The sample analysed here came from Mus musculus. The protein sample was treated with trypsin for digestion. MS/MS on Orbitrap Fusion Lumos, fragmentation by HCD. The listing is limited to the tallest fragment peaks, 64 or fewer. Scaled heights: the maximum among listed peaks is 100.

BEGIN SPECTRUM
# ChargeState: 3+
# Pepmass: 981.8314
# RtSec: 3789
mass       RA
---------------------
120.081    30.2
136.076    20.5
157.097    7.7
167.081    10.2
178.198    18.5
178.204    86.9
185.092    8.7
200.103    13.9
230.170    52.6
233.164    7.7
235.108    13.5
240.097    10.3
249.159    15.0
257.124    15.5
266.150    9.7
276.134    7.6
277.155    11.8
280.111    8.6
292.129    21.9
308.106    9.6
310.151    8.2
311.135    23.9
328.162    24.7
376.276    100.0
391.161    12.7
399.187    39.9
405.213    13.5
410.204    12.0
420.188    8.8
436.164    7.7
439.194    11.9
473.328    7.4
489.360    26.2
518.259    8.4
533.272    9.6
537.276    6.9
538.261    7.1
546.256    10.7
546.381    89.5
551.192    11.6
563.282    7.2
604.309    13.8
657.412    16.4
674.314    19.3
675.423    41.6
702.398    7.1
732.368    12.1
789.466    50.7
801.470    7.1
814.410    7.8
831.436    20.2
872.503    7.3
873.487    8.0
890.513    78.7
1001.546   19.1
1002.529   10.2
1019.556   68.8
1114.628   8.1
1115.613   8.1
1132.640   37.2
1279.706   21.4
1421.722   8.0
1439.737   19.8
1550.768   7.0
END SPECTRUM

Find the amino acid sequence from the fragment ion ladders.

Charge 3+ and m/z 981.8314 put the neutral mass of the precursor at 2942.472 Da.

The y-ion series, read from the C-terminus, with a start of 19.018 (water plus a proton):
y1 376.276: +357.258 = K(+229.16)
y2 489.360: +113.084 = L/I
y3 546.381: +57.021 = G
y4 675.423: +129.042 = E
y5 789.466: +114.043 = N
y6 890.513: +101.047 = T
y7 1019.556: +129.043 = E
y8 1132.640: +113.084 = L/I
y9 1279.706: +147.066 = F
y10 1439.737: +160.031 = C(+57.02)
Last y ion to whole peptide (MH+): 1503.74 = a stretch of undetermined residues

b ions in order from the N-terminus, measured from a proton (1.007):
b2 277.155: +276.148 = perhaps L/I + Y (order unknown)
b3 405.213: +128.058 = Q
b4 533.272: +128.059 = Q
b5 604.309: +71.037 = A
b6 732.368: +128.059 = Q
b7 831.436: +99.068 = V

Given the precursor mass, the b ion at 831.436 and the y ion at 1439.737 break bonds that are 673.31 apart: a stretch of undetermined residues

These steps get as far as <276.148>QQAQV<673.31>C(cam)FLETNEGLK(tmt), leaving the gaps open. L stands for leucine or isoleucine, which have the same mass.

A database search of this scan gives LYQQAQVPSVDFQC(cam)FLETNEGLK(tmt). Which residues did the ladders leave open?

Gap 276.148 -> LY (276.147)
Gap 673.31 -> PSVDFQ (673.307)
Calculated mass 2942.469 Da; observed 2942.472 Da.

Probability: 99%
Ion assignments:
376.276 y1
489.360 y2
546.381 y3
675.423 y4
789.466 y5
890.513 y6
1019.556 y7
1132.640 y8
1279.706 y9
1439.737 y10
277.155 b2
405.213 b3
533.272 b4
604.309 b5
732.368 b6
831.436 b7
657.412 y4-H2O
872.503 y6-H2O
873.487 y6-NH3
1001.546 y7-H2O
1002.529 y7-NH3
1114.628 y8-H2O
1115.613 y8-NH3
1421.722 y10-H2O
1550.768 y11-NH3
814.410 b7-NH3
249.159 a2
157.097 PS-CO internal
167.081 PS-H2O internal
185.092 PS internal
200.103 QA internal
257.124 QQ internal
276.134 FQ internal
280.111 C(cam)F-CO internal
292.129 YQ internal
308.106 C(cam)F internal
328.162 QQA internal
391.161 DFQ internal
399.187 PSVD internal
420.188 YQQ internal
436.164 FQC(cam) internal
546.256 PSVDF internal
551.192 DFQC(cam) internal
674.314 PSVDFQ internal
120.081 immonium F
136.076 immonium Y
230.170 whole tag